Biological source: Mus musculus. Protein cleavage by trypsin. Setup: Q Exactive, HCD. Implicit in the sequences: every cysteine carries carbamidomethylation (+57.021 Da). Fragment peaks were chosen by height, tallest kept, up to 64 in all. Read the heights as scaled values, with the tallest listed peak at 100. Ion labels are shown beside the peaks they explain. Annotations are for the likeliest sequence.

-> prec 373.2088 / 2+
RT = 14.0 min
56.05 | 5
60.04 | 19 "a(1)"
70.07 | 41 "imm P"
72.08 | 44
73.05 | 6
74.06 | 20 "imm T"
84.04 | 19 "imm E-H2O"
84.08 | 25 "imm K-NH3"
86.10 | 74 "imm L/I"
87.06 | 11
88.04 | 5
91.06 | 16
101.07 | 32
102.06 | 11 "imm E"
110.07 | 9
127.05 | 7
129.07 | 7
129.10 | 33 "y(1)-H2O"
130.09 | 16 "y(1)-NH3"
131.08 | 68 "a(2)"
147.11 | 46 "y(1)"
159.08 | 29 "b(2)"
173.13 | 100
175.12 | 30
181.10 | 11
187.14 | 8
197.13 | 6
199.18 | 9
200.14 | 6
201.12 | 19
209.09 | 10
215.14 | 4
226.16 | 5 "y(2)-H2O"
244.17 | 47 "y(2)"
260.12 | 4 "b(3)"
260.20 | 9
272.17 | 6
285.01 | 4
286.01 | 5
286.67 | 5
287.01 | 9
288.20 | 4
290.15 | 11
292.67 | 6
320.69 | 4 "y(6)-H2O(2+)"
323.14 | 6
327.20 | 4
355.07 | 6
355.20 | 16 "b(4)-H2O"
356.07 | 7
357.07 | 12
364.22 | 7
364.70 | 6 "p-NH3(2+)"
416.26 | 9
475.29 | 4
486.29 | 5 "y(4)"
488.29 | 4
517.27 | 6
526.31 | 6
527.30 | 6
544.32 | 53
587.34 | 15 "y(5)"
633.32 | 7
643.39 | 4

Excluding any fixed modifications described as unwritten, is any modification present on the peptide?
None.

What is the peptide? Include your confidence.
SATIEPK (strong)

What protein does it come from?
Gamma-aminobutyric acid receptor subunit alpha-1 (Gabra1, P62812), residues 391 to 397.

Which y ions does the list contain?
y1, y2, y4 and y5.

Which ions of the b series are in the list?
b2 and b3.